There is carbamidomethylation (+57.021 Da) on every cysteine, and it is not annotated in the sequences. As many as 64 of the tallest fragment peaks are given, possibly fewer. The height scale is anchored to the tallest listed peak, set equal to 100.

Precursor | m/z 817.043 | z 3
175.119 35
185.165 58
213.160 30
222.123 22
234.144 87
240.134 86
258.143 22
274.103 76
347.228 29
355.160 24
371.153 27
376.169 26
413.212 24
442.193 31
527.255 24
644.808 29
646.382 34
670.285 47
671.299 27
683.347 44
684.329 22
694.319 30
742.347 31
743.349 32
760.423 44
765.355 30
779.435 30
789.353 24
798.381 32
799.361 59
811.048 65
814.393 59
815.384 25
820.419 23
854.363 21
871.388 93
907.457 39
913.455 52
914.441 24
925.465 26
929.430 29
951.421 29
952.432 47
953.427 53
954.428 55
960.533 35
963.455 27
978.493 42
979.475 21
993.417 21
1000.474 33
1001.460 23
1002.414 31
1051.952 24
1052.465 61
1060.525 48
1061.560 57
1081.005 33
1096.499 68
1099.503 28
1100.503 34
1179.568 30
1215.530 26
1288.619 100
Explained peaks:
234.144 → y2 +SK
347.228 → y3 +I
929.430 → y8
1000.474 → y9 +A
1096.499 → y19 2+
258.143 → b2 +EK
1002.414 → b17 2+
1051.952 → b18 2+ +V
240.134 → b2-H2O
993.417 → b17-H2O 2+
1099.503 → b19-H2O 2+
811.048 → precursor-H2O 3+
Best hit: EKSEMKMEIDDLASNMEVISK and a sodium ion in place of a proton (+21.982 Da), position not fixed by the fragments, probability 40%

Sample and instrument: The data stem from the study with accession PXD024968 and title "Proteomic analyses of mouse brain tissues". The sample was sourced from Mus musculus. Enzymatic digestion was performed using trypsin. Recorded with HCD fragmentation (instrument: Q Exactive HF).